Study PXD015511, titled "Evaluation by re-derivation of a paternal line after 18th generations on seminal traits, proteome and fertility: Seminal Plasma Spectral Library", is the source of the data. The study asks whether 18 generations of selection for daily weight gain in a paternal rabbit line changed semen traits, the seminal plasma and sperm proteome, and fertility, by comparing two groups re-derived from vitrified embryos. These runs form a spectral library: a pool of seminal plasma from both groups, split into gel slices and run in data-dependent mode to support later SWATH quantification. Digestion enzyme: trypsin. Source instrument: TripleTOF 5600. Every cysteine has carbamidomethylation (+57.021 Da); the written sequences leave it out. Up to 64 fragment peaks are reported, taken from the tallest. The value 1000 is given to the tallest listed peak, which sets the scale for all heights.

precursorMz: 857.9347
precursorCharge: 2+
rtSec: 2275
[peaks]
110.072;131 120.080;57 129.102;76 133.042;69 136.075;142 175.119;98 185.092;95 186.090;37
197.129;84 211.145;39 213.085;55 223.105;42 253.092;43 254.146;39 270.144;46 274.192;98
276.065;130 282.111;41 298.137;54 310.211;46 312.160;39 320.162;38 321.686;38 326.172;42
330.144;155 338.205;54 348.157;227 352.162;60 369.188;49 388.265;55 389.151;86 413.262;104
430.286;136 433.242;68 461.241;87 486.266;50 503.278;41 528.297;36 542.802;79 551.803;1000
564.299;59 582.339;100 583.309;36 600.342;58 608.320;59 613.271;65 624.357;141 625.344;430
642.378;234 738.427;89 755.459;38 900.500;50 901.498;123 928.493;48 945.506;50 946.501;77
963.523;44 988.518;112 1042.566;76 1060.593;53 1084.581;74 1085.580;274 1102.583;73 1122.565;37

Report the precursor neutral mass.
1713.855 Da [(m/z − 1.00728) × 2].

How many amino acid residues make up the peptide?
Residue count: 14.

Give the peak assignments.
y9^2 (551.803), y5-NH3 (625.344), y9-NH3 (1085.580), y5 (642.378), int(PSY) (348.157), int(PSY-H2O) (330.144), imm(Y) (136.075), y5-H2O (624.357), y3 (430.286), int(CD) (276.065), y7-NH3 (901.498), y8-NH3 (988.518), y3-NH3 (413.262), y1 (175.119), y2 (274.192), int(PS) (185.092), y6-NH3 (738.427), int(PSYI) (461.241), int(ICD) (389.151), a2 (197.129), y9-H2O^2 (542.802), y9-H2O (1084.581), y9 (1102.583), imm(C(cam)) (133.042), b5 (613.271), int(DP) (213.085), b3 (338.205), y7-H2O (900.500), int(PDR) (369.188), a3 (310.211), int(IPD) (326.172), y8^2 (503.278), int(IP) (211.145), y6 (755.459), y4-NH3 (528.297)

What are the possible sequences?
(-17.03)-QLICDPSYIPDRVR - very strong